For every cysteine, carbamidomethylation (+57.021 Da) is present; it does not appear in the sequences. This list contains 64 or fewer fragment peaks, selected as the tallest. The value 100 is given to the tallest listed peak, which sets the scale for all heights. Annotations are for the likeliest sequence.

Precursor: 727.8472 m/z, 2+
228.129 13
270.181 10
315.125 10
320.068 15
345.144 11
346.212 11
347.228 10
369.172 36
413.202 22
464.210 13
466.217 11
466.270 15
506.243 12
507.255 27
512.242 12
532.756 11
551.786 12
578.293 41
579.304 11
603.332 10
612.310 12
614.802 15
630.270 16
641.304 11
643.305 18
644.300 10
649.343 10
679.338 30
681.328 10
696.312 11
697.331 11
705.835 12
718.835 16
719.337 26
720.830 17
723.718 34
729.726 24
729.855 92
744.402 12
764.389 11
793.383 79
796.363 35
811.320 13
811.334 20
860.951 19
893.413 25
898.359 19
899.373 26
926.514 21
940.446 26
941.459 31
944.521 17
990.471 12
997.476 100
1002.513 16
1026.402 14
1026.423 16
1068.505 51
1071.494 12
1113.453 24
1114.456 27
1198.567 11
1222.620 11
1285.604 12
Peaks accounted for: y3 (347.228) | y4 (507.255) | y5 (578.293) | y6 (679.338) | y7 (793.383) | y8 (940.446) | y9 (997.476) | y10 (1068.505) | b4-18 (369.172) | b7-18 (644.300) | prec-18(2+) (718.835) | prec-17(2+) (719.337)
Best hit: GLSEAGFNTACVTK
Certainty: 99%
Modifications: only the fixed ones; Calculated mass: 1453.6871 Da; Precursor error: -5.0 ppm; Cleavages seen: 8 of 13; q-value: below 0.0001; Taxon: Homo sapiens; Neutral mass: 1453.680 Da; Order not shown by the fragments: G1-E4, V12-K14

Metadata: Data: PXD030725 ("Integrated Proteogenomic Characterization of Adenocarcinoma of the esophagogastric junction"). The biological source of the sample is Homo sapiens. The sample: material: esophagogastric junction tissue. Digestion protease: trypsin. Data acquired on autoflex.